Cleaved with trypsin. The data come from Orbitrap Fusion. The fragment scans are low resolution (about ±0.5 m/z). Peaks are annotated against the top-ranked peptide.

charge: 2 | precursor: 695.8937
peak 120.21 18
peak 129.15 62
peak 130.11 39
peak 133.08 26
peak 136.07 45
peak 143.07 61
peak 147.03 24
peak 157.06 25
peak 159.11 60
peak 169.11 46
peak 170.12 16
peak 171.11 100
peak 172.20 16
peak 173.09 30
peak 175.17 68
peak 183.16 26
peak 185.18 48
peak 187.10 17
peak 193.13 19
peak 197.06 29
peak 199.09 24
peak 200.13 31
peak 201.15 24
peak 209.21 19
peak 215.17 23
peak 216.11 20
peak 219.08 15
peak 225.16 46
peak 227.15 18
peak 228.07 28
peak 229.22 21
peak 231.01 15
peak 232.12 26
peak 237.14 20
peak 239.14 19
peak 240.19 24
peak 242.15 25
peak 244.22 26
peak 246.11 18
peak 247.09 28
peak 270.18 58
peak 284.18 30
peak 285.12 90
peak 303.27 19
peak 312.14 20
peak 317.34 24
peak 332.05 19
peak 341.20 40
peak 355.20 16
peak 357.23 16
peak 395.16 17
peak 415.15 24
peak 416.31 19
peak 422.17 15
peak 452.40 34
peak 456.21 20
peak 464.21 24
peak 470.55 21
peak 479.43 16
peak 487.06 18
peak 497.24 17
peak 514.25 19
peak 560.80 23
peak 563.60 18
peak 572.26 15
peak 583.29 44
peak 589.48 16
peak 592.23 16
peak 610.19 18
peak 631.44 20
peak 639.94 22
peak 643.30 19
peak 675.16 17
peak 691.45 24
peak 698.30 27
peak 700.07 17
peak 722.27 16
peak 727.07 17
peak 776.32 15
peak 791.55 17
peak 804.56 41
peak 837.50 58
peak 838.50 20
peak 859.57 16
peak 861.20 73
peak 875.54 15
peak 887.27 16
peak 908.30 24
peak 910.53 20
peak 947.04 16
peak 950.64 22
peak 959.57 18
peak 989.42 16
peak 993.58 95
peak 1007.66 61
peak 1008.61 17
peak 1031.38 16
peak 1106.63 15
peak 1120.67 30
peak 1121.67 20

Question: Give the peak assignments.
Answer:
y1 +R	175.17
y2 +G	232.12
y5 +HIT	583.29
y6 +D	698.30
y9 +PVV	993.58
y9++	497.24
y10 +I	1106.63
b2 +GI	171.11
b3 +N	285.12
a2	143.07

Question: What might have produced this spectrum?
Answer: GINIPVVDHITGR (0.98)

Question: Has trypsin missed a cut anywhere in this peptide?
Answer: None present.

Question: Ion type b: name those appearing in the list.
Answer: b2 and b3.